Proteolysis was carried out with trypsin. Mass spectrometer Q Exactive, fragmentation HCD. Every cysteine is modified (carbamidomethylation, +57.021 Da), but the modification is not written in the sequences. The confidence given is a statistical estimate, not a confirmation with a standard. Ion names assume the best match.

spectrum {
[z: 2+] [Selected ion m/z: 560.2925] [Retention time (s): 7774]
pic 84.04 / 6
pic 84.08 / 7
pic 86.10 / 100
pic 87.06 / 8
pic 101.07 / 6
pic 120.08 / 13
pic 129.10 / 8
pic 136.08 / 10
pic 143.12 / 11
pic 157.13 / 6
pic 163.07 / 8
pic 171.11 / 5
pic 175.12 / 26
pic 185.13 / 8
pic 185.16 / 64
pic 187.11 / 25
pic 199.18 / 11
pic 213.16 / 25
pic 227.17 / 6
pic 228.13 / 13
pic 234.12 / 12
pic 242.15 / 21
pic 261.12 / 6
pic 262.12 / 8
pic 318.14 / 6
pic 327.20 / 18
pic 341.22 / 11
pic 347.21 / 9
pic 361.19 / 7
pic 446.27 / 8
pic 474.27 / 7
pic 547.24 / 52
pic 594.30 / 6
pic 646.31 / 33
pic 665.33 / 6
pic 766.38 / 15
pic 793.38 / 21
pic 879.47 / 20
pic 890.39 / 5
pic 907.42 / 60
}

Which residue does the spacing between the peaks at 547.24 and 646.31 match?
Peak-to-peak difference 99.07; matches valine (V), residue mass 99.07.

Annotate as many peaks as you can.
y1 (175.12) | y5 (547.24) | y6 (646.31) | y7 (793.38) | y8 (907.42) | b2 (213.16) | b3 (327.20) | b4 (474.27) | y8-NH3 (890.39) | a2 (185.16) | a4 (446.27) | int. IN (228.13) | int. NF-CO (234.12) | int. NF (262.12) | int. NFV (361.19) | Imm-E-H2O (84.04) | Imm-L/I (86.10) | Imm-N (87.06) | Imm-F (120.08)

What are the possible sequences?
VINFVGAEDR
Est. probability: 99%
Alternative assignments: n/a

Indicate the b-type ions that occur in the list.
b2, b3 and b4.

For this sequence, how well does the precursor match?
The expected m/z is 560.2933, making the error -1.4 ppm.

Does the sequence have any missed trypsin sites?
Missed sites: 0.

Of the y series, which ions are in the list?
y1, y5, y6, y7 and y8.